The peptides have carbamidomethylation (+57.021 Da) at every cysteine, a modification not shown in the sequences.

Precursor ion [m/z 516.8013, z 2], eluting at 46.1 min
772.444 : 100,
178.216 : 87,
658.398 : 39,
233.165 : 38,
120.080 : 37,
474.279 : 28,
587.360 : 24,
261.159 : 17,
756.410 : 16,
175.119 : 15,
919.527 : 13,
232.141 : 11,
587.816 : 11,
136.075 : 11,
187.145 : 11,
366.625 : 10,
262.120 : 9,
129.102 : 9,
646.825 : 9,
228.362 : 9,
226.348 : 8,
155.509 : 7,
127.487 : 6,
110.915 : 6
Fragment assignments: y1 +R at 175.119; y2 +G at 232.141; y3 +K(+114.04) at 474.279; y4 +L at 587.360; y5 +A at 658.398; y6 +N at 772.444; y7 +F at 919.527; b2 +LF at 261.159; a2 at 233.165; int. FN at 262.120; immonium F at 120.080
Peptide matches:
#1 LFNALK(+114.04)GR | likely, 80%
#2 LFNAIK(+114.04)GR | unlikely, 15%
The I/L forms fit the peaks equally well.

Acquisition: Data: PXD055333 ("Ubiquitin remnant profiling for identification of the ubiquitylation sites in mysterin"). The biological source of the sample is Homo sapiens. Conditions of this sample: strain: HEK293T; material: cells; genotype: mysterin RING finger and ATPase mutant (H4014N/K2426A/K2775A) overexpression; extract: K-ε-GG ubiquitin remnant peptide enrichment. Enzymatic digestion was performed using trypsin. MS instrument: Orbitrap Fusion Lumos | fragmentation: HCD.